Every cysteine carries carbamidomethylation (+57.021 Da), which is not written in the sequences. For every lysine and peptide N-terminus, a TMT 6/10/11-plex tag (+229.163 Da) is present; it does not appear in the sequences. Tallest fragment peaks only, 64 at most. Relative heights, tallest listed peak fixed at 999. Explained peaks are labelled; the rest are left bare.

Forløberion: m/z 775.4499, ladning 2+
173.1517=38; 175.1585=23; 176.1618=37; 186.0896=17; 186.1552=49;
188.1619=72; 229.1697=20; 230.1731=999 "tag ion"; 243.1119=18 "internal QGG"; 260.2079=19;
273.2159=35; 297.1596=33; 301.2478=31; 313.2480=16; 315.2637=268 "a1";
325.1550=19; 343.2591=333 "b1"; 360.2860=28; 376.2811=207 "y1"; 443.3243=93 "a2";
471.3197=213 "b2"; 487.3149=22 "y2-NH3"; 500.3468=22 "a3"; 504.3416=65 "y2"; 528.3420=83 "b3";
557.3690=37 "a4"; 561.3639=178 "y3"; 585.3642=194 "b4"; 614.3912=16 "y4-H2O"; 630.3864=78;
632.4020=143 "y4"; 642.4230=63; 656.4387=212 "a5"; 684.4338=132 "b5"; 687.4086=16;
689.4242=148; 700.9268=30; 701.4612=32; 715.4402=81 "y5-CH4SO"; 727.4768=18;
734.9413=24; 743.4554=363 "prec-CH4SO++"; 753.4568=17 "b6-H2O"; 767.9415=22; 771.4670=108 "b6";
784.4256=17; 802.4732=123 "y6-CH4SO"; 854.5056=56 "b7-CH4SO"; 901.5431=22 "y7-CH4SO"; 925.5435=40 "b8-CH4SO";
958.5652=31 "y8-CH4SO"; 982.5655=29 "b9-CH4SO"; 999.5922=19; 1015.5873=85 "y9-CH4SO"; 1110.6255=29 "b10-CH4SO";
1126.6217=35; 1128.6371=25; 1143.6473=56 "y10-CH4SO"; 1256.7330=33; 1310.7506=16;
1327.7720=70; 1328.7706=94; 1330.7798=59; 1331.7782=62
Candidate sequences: {"LQGGVSM[Oxidation]AGQK": "firm, 99%"}
PTMs: oxidation on M7; Theoretical neutral mass: 1548.8700 Da; Precursor error: +9.9 ppm; Matched intensity: 77%; Cleavages seen: 10 of 10; From protein: Glycolate oxidase iron-sulfur subunit (Dhaf_4384, B8FVI7); Location: 388-398; Organism: Desulfitobacterium hafniense; Residues whose order the peaks leave open: none

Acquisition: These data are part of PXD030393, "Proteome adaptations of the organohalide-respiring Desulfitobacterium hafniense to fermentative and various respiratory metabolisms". Taxonomy: Desulfitobacterium hafniense DCB-2. Proteolysis: trypsin. Fragmentation was carried out by HCD, with Orbitrap Fusion Lumos as the instrument.